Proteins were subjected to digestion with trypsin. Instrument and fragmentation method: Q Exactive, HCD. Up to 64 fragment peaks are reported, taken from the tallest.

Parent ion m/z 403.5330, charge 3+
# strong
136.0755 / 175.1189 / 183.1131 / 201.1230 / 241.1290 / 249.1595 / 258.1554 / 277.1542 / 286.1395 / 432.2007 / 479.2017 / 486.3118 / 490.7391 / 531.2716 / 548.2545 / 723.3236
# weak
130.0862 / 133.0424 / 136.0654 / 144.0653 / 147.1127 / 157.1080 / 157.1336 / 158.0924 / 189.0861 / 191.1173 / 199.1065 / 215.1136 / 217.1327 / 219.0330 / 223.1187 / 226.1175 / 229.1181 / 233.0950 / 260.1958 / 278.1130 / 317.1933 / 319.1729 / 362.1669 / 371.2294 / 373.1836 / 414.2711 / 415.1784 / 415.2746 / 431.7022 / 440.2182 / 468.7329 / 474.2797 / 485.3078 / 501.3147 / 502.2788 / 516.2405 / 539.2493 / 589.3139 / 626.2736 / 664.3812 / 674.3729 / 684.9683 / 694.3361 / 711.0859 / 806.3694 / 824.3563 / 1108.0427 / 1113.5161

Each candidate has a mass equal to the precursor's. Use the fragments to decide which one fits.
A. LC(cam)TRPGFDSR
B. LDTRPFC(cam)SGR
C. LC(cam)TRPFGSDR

The answer is B. The b and y ions that match come to 3 for A, 10 for B and 3 for C.

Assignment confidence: confident
Marked peaks: 133.0424 imm C(cam), 157.1080 y1-H2O, 158.0924 y1-NH3, 175.1189 y1, 201.1230 a2, 215.1136 y2-NH3, 229.1181 b2, 319.1729 y3, 362.1669 y6^2, 373.1836 internal DTR, 431.7022 y7-NH3^2, 440.2182 y7^2, 479.2017 y4, 490.7391 y8^2, 502.2788 internal TRPF, 539.2493 y9-H2O^2, 548.2545 y9^2, 626.2736 y5, 723.3236 y6